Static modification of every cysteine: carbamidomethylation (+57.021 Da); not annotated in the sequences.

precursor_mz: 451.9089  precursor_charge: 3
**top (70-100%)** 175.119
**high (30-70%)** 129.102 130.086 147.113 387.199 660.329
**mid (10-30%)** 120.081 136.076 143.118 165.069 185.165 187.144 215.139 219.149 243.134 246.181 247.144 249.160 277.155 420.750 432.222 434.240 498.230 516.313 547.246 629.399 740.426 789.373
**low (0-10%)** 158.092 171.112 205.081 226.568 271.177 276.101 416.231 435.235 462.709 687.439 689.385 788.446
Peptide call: ASDDRHAIELVK (80%) / none of these (20%)
Peaks accounted for:
* 129.102 = y1-H2O
* 147.113 = y1
* 130.086 = y1-NH3
* 498.230 = b9(2+)
* 246.181 = y2

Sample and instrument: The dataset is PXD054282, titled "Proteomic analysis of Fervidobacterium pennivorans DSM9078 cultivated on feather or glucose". Taxonomy: Fervidobacterium pennivorans DSM 9078. The sample: strain: DSM 9078; genome: CP003260. Protein cleavage by trypsin. Acquisition was done on Orbitrap Exploris 480.